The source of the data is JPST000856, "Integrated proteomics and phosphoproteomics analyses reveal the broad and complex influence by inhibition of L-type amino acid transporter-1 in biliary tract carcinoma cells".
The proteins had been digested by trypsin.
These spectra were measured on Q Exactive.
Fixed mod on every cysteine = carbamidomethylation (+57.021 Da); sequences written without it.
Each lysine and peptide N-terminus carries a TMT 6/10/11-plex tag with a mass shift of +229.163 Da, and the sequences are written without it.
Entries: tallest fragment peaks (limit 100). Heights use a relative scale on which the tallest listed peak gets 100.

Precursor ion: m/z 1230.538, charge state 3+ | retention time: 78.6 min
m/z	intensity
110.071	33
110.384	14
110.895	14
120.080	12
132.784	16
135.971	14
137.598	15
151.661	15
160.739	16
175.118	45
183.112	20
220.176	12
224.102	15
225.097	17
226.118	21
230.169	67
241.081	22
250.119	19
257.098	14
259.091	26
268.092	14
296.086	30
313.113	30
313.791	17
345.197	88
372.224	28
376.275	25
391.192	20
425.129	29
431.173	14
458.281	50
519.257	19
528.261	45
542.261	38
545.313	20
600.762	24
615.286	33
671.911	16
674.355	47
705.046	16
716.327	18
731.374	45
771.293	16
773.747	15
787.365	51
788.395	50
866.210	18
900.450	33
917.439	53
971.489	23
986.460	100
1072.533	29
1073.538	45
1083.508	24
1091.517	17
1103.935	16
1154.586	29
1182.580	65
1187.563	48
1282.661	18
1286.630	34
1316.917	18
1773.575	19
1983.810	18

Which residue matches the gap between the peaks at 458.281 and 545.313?
Delta = 87.032; match: serine (S) (residue mass 87.032).

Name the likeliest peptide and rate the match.
DISEGGES[+79.9663]PVVQS[+79.9663]DEEEVQVDTALATSHTDR [very high, 99%]

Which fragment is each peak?
986.460 b8-H3PO4, 345.197 b1, 230.169 intact tag, 1182.580 b10-H3PO4, 917.439 b7, 787.365 y7, 458.281 b2, 788.395 b6, 1187.563 y11, 674.355 b4, 731.374 b5, 175.118 y1, 1286.630 y12, 110.071 immonium H, 900.450 y8, 615.286 y5, 1072.533 y10, 259.091 internal EE, 1083.508 b9-H3PO4, 971.489 y9, 241.081 internal EE-H2O, 545.313 b3, 391.192 y3, 716.327 y6, 225.097 internal SH

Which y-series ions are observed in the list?
y1, y3, y5, y6, y7, y8, y9, y10, y11 and y12.

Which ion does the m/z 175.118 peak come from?
For m/z 175.118, the assignment is y1: the last residue (R), charge 1+.

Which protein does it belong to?
Dysbindin (DTNBP1, Q96EV8), residues 309 to 339.

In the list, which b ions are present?
b1, b2, b3, b4, b5, b6 and b7.